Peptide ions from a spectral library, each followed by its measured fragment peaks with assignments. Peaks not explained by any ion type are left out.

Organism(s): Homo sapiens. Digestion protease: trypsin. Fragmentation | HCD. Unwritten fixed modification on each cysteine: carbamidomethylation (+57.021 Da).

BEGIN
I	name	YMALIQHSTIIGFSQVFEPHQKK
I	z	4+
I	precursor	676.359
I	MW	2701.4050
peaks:
110.072	60 = H immonium
120.081	288 = F immonium
129.103	70 = y1-H2O
136.076	642 = Y immonium
147.113	73 = y1
157.134	66 = internal AL-CO
185.129	90 = internal AL
216.099	95 = internal SQ
267.117	999 = a2
275.208	65 = y2
295.112	388 = b2
316.170	62 = internal MAL
319.193	58 = y5^2
366.149	160 = b3
403.268	71 = y3
457.250	58 = y7^2
491.275	88 = internal PHQK
506.783	56 = y8^2
540.329	62 = y4
614.330	96 = y10^2
637.380	470 = y5
687.858	56 = y11^2
716.375	209 = y12^2
742.070	78 = y19^3
742.403	121 = y19^3 iso1
748.416	114 = y6-H2O
766.422	124 = y6
772.917	130 = y13^2
779.761	74 = y20^3
803.444	481 = y21^3
847.122	120 = y22^3
913.491	515 = y7
923.497	131 = y16^2
992.030	147 = y17^2
1012.561	183 = y8
1047.549	65 = y18-NH3^2
1056.057	60 = y18^2
1227.648	82 = y10
END
Est. probability: 99%

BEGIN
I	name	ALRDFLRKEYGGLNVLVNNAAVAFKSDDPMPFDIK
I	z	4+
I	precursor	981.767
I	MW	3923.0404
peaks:
120.081	90 = F immonium
129.102	422 = y1-H2O
130.087	118 = y1-NH3
147.113	162 = y1
229.094	91 = internal NN
260.197	361 = y2
360.155	553 = internal PFD
375.224	107 = y3
456.256	231 = b4
473.236	139 = internal PFDI
500.804	122 = b8^2
578.324	104 = b15^3
588.247	133 = internal PMPFD
601.338	81 = y5-H2O
619.346	653 = y5
687.055	85 = b18^3
748.744	328 = b20^3
817.451	160 = b14^2
847.438	999 = y7
866.981	280 = b15^2
923.522	384 = b16^2
962.459	114 = y8
973.050	302 = b17^2
973.557	412 = b17^2 iso1
1026.548	293 = b28^3
1030.077	133 = b18^2
1087.102	86 = b19^2
1087.599	166 = b19^2 iso1
1122.610	97 = b20^2
1158.133	207 = b21^2
1164.524	310 = y10
1207.680	117 = b22^2
1243.199	158 = b23^2
1292.624	111 = y11
1316.721	146 = b24^2
1510.727	131 = y13
END
Est. probability: 99%

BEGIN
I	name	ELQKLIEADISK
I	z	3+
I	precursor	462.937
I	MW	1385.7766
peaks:
129.103	473 = y1-H2O
130.087	61 = y1-NH3
147.114	154 = y1
201.125	83 = internal IS
215.141	255 = a2
216.135	122 = y2-H2O
225.125	129 = b2-H2O
234.147	585 = y2
241.143	40 = b4-H2O^2
243.135	67 = b2
257.163	69 = internal QK
298.105	113 = internal EAD-H2O
316.116	127 = internal EAD
347.231	315 = y3
353.184	275 = b3-H2O
429.200	66 = internal IEAD
481.281	207 = b4-H2O
508.806	107 = y9^2
533.298	582 = y5
563.830	120 = y10-H2O^2
564.326	167 = y10-NH3^2
594.366	999 = b5-H2O
612.373	75 = b5
644.331	326 = y6-H2O
662.339	884 = y6
707.451	161 = b6-H2O
775.424	209 = y7
888.509	139 = y8
END
Est. probability: 99%

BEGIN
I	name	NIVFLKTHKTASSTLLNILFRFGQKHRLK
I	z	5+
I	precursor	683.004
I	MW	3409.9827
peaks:
120.081	152 = F immonium
129.103	146 = y1-H2O
200.140	999 = a2
219.149	111 = internal VF-CO
228.134	450 = b2
247.144	105 = internal VF
327.204	173 = b3
552.999	93 = y13^3
553.347	120 = y4
590.693	95 = y14^3
658.885	267 = y10^2
706.920	125 = y11-NH3^2
715.431	649 = y11^2
755.927	82 = b14-H2O^2
764.939	280 = b14^2
771.969	376 = y12^2
772.465	473 = y12^2 iso1
777.461	70 = y20^3
812.971	116 = b15-NH3^2
820.483	180 = y13-NH3^2
821.475	297 = b15^2
828.995	894 = y13^2
877.024	79 = y14-NH3^2
885.538	352 = y14^2
899.521	78 = y23^3
935.034	109 = b17^2
942.075	74 = y15^2
942.570	165 = y15^2 iso1
979.910	70 = y25^3
980.251	150 = y25^3 iso1
992.601	72 = y16^2
1036.117	115 = y17^2
1079.651	132 = y18^2
1115.157	99 = y19^2
1165.672	128 = y20^2
END
Est. probability: 99%

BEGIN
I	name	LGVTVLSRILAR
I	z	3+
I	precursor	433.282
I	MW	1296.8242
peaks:
112.087	18 = R-NH3 immonium
129.102	81 = internal GV-CO
143.118	57 = a2
157.097	31 = internal GV
158.092	41 = y1-NH3
171.113	120 = b2
173.128	212 = internal VT-CO
175.119	261 = y1
183.113	26 = internal VT-H2O
201.123	125 = internal VT
229.129	31 = y2-NH3
240.134	65 = internal GVT-H2O
246.156	44 = y2
258.145	71 = internal GVT
270.181	19 = b3
353.218	28 = b4-H2O
358.233	39 = y6^2
359.240	41 = y3
406.262	27 = y7-NH3^2
414.774	134 = y7^2
455.302	16 = y4-NH3
464.308	261 = y8^2
472.324	75 = y4
505.826	48 = y9-H2O^2
514.832	748 = y9^2
555.359	29 = y10-H2O^2
564.366	339 = y10^2
583.872	88 = y11-H2O^2
592.877	999 = y11^2
611.398	34 = y5-NH3
698.430	175 = y6-NH3
811.514	232 = y7-NH3
828.541	17 = y7
910.583	53 = y8-NH3
939.597	27 = b9
1011.635	74 = y9-NH3
1028.651	23 = y9
END
Est. probability: 99%